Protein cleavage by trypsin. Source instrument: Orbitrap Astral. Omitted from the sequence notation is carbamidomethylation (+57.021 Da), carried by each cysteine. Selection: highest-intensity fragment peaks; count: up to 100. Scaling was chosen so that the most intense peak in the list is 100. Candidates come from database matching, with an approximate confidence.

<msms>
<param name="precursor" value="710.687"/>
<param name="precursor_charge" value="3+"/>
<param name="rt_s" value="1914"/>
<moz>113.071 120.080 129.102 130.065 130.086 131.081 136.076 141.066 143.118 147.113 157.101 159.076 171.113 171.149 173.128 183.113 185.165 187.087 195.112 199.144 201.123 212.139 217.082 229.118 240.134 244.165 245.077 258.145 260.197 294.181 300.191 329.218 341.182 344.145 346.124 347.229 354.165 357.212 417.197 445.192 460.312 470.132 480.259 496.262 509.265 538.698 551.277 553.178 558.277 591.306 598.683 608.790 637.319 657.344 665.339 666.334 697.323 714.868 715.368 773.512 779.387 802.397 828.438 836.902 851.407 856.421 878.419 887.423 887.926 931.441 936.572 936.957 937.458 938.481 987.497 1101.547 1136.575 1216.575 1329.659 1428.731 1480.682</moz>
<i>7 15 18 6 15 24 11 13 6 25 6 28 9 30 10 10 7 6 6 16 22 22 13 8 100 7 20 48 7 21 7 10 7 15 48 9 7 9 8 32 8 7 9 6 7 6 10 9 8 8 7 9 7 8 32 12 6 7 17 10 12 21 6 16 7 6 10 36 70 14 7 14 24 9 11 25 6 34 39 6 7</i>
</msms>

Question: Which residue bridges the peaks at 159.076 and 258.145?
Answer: The observed gap, 99.069, agrees with the residue mass of valine (V), 99.068.

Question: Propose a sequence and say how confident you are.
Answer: GTVVTDEVLDGLEHGQWFK
Chance of being right: 0.90
Other contenders: GTVISDEVLDGLEHGQWFK (confidence 0.05)

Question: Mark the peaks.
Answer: 240.13 b3-18, 887.93 y15^2 13C, 346.12 internal-TDE, 258.15 b3, 1329.66 y11, 887.42 y15^2, 1216.58 y10, 445.19 internal-VTDE, 665.34 y5, 171.15 internal-VV-28, 159.08 b2, 1101.55 y9, 147.11 y1, 937.46 y16^2 13C, 131.08 a2, 201.12 internal-TV, 294.18 y2, 802.40 y6, 245.08 internal-DE, 129.10 y1-18, 836.90 y14^2, 199.14 internal-VV, 120.08 imm F, 130.09 y1-17, 344.15 internal-DEV, 931.44 y7, 936.96 y16^2, 217.08 internal-TD, 141.07 b2-18, 779.39 y13^2, 329.22 a4, 173.13 internal-TV-28, 551.28 y9^2, 183.11 internal-TV-18, 878.42 y15-18^2, 480.26 y3, 608.79 y10^2, 171.11 internal-GL, 357.21 b4, 229.12 internal-EV, 714.87 y12^2, 300.19 internal-TVV, 1428.73 y12, 143.12 internal-GL-28